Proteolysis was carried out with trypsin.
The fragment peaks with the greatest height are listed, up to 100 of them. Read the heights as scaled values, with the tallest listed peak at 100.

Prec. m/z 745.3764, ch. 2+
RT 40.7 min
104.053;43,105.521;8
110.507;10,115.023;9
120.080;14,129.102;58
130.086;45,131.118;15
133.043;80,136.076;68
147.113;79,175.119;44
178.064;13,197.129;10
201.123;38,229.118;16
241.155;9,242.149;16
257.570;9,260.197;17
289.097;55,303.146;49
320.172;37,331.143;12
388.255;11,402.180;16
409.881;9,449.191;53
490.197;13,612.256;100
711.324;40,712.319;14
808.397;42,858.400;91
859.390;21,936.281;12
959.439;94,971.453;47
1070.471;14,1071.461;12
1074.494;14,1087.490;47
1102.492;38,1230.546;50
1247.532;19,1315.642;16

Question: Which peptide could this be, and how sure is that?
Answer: YRPYVEYMQIK [high]

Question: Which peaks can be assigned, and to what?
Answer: 104.05 (imm(M)), 129.10 (y1-H2O), 130.09 (y1-NH3), 136.08 (imm(Y)), 147.11 (y1), 260.20 (y2), 303.15 (b2-NH3), 320.17 (b2), 388.26 (y3), 808.40 (b6), 971.45 (b7), 1102.49 (b8), 1230.55 (b9)

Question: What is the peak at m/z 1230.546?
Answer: m/z: 1230.546 | Ion: b9 | Description: the first 9 residues (YRPYVEYMQ), charge 1+

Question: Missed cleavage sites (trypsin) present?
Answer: None.